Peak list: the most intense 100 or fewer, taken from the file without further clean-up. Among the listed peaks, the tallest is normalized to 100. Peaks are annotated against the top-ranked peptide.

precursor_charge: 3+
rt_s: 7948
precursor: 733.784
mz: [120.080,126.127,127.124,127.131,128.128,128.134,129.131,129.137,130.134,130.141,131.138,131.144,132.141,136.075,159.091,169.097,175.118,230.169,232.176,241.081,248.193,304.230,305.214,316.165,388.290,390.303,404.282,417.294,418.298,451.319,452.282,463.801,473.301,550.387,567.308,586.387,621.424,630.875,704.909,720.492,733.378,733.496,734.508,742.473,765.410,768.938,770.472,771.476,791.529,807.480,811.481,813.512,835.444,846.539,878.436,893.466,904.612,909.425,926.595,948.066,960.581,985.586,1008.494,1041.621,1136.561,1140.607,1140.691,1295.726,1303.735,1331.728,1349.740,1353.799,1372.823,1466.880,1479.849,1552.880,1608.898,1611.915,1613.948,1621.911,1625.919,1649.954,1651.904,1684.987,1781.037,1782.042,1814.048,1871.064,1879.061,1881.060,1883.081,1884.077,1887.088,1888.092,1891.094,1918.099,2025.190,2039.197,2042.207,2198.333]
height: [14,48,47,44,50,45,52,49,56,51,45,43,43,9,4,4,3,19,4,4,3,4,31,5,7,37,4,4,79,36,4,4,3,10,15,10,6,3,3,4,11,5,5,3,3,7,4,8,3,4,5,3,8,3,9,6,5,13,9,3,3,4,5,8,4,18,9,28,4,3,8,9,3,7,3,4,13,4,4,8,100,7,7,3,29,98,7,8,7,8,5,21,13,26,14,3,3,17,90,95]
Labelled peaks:
| m/z | ion |
|---|---|
| 451.319 | y1 |
| 550.387 | y2 |
| 720.492 | y4 |
| 791.529 | y5 |
| 904.612 | y6 |
| 1041.621 | y7 |
| 1140.691 | y8 |
| 1353.799 | y10 |
| 1466.880 | y11 |
| 1613.948 | y12 |
| 807.480 | y12++ |
| 1684.987 | y13 |
| 1782.042 | y14 |
| 418.298 | b1 |
| 586.387 | b3 |
| 846.539 | b5 |
| 960.581 | b6 |
| 1295.726 | b9 |
| 1479.849 | b11 |
| 1649.954 | b13 |
| 390.303 | a1 |
| 316.165 | int(PAF) |
| 120.080 | Imm-F |
| 305.214 | tag ion |
| 126.127 | tag reporter |
| 127.124 | tag reporter |
| 127.131 | tag reporter |
| 128.128 | tag reporter |
| 128.134 | tag reporter |
| 129.131 | tag reporter |
| 129.137 | tag reporter |
| 130.134 | tag reporter |
| 130.141 | tag reporter |
| 131.138 | tag reporter |
| 131.144 | tag reporter |
| 132.141 | tag reporter |
Possible identities:
#1 [TMTpro]-IPAFLNVVDIAGLVK[TMTpro], carrying a sodium ion in place of a proton (+21.982 Da) at an undetermined site (fairly confident)
Protein: Obg-like ATPase 1 (Ola1, Q9CZ30)
Position in protein: 84-98
Organism: Mus musculus
Measured neutral mass: 2198.330 Da

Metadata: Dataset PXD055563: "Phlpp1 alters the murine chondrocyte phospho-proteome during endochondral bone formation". The specimen is from Mus musculus. Recorded for this sample: material: chondrocytes; extract: total protein (unenriched); fraction: 04. Peptides were generated by digestion with trypsin. Spectra from Orbitrap Fusion Lumos.